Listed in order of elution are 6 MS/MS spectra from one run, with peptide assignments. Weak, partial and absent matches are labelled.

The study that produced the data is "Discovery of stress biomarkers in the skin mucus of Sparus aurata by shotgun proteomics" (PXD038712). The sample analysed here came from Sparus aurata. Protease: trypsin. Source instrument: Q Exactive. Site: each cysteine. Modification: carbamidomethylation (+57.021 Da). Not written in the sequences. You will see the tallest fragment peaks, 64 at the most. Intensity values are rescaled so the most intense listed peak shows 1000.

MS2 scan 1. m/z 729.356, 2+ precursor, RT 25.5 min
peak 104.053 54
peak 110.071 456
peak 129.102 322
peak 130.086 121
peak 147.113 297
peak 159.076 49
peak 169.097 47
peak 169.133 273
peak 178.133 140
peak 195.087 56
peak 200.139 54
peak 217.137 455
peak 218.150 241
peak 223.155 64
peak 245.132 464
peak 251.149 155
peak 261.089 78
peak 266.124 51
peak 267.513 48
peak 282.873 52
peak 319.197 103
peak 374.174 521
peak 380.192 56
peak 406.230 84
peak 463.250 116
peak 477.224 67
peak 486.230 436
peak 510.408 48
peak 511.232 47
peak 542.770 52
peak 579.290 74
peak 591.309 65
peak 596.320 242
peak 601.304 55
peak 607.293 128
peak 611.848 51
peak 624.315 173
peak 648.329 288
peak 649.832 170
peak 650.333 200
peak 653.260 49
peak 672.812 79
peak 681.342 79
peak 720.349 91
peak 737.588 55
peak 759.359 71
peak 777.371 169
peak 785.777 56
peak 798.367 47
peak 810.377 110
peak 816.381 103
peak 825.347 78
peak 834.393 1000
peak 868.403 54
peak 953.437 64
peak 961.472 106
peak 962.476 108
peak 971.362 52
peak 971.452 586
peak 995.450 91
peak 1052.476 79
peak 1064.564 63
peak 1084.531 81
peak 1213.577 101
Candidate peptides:
- LMELHGEGGAGSTAK | high, 99%
Modified residues: none
Molecular formula: C60H100N18O22S
Explained intensity: 80%
Fragment matches: 104.053 is immonium M; 110.071 is immonium H; 129.102 is y1-H2O; 130.086 is y1-NH3; 147.113 is y1; 195.087 is int(HG); 200.139 is y2-H2O; 217.137 is a2; 218.150 is y2; 223.155 is int(LH-CO); 245.132 is b2; 251.149 is int(LH); 261.089 is int(ME); 319.197 is y3; 374.174 is b3; 380.192 is int(ELH); 406.230 is y4; 463.250 is y5; 477.224 is y11-H2O²⁺; 486.230 is y11²⁺; 511.232 is int(MELH); 542.770 is y12²⁺; 591.309 is y7; 596.320 is a5; 607.293 is y13²⁺; 624.315 is b5; 648.329 is y8; 672.812 is y14²⁺; 681.342 is b6; 720.349 is precursor-H2O²⁺; 759.359 is y9-H2O; 777.371 is y9; 810.377 is b7; 816.381 is y10-H2O; 834.393 is y10; 953.437 is y11-H2O; 971.452 is y11; 995.450 is b10; 1052.476 is b11; 1084.531 is y12; 1213.577 is y13

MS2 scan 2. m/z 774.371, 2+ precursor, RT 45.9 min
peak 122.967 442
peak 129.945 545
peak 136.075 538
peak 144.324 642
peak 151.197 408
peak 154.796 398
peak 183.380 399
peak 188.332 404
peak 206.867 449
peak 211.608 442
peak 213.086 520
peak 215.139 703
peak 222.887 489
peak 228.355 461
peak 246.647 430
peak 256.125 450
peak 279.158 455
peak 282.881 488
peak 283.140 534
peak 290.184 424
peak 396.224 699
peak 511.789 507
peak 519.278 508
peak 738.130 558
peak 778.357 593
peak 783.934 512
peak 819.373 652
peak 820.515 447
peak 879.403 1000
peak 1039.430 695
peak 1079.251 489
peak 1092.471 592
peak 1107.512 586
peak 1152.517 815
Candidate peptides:
- GPQLICTGSDDGTVK | fairly high, 90%
Modified residues: only the fixed ones
Molecular formula: C63H106N18O25S
Explained intensity: 27%
Fragment matches: 283.140 is b3; 396.224 is b4; 519.278 is y5; 778.357 is y8; 879.403 is y9; 1039.430 is y10; 1152.517 is y11

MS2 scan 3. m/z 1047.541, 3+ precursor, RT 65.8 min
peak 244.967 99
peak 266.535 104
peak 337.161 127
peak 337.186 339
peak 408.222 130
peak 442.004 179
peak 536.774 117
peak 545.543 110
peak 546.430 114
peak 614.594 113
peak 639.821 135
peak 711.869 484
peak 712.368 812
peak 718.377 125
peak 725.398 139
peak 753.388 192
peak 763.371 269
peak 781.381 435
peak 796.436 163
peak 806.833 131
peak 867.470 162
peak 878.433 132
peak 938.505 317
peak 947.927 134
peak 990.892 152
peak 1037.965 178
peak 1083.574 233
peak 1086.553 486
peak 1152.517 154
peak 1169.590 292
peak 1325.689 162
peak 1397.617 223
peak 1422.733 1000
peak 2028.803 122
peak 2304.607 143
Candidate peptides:
- AAGPSPAASAPPPPPPAAAAAPPAAPGSSYPTHLK | low, 60%
- something else | low, 40%
Fragment matches: 337.186 is int(PPAA); 408.222 is int(PPAAA); 711.869 is y14²⁺; 712.368 is y14²⁺ M+1; 753.388 is a10; 763.371 is b10-H2O; 781.381 is b10; 878.433 is b11; 1083.574 is y23²⁺; 1086.553 is y10; 1169.590 is b14; 1325.689 is y13; 1422.733 is y14

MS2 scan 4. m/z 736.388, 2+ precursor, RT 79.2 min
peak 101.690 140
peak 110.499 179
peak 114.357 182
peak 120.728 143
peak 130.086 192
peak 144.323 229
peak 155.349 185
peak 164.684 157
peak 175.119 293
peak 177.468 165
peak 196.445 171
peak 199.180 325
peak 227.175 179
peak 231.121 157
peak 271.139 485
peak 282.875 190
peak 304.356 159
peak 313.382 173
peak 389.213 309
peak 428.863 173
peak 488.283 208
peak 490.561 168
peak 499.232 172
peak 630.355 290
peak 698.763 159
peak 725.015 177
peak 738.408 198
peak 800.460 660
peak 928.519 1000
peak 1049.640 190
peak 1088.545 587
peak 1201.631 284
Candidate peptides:
- AAQLCGAGLAAVVDR | high, 99%
Modified residues: only the fixed ones
Molecular formula: C61H106N20O20S
Explained intensity: 50%
Fragment matches: 175.119 is y1; 271.139 is b3; 389.213 is y3; 488.283 is y4; 630.355 is y6; 800.460 is y8; 928.519 is y10; 1088.545 is y11; 1201.631 is y12

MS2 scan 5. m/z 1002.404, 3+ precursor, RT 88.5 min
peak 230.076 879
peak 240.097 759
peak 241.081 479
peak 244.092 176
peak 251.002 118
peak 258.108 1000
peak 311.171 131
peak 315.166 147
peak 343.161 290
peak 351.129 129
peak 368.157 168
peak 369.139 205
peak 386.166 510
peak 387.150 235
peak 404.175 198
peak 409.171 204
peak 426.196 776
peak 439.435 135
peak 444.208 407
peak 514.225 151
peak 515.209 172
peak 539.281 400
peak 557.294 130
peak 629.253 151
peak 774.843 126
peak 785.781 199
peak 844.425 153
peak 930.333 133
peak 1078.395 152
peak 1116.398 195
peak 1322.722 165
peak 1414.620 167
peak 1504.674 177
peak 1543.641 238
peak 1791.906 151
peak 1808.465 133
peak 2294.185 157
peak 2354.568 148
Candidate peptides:
- DNLTLWTSDHACEEGEGGEGGEEQQEQ | fairly high, 90%
Modified residues: only the fixed ones
Molecular formula: C120H177N35O54S
Explained intensity: 59%
Fragment matches: 230.076 is b2; 244.092 is int(GEG); 258.108 is y2-H2O; 315.166 is a3; 343.161 is b3; 386.166 is y3-H2O; 387.150 is y3-NH3; 404.175 is y3; 426.196 is b4-H2O; 444.208 is b4; 514.225 is y4-H2O; 515.209 is y4-NH3; 539.281 is b5-H2O; 557.294 is b5; 844.425 is b7; 1414.620 is b12; 1543.641 is b13

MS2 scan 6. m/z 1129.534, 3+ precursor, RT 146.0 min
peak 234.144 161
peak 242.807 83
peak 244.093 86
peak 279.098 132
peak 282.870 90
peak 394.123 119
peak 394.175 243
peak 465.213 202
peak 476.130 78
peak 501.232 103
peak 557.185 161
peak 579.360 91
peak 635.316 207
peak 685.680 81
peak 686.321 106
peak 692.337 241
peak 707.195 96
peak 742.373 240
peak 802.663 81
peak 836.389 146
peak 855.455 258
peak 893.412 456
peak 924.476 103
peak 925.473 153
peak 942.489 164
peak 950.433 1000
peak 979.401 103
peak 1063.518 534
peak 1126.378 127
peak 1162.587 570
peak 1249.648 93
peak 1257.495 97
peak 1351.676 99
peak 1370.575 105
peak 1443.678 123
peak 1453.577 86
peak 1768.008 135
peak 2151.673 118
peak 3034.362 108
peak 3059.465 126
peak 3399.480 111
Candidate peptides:
- DGSLQQLLSGENEAYDYDLIVIGGGSGGLACSK | fairly high, 90%
Modified residues: only the fixed ones
Molecular formula: C144H228N38O54S
Explained intensity: 71%
Fragment matches: 234.144 is y2; 244.093 is int(EN); 279.098 is int(YD); 394.123 is int(DYD); 394.175 is y3; 465.213 is y4; 501.232 is b5; 557.185 is int(YDYD); 635.316 is y6; 692.337 is y7; 742.373 is b7; 836.389 is y9; 855.455 is b8; 893.412 is y10; 924.476 is b9-H2O; 942.489 is b9; 950.433 is y11; 1063.518 is y12; 1162.587 is y13; 1443.678 is y28²⁺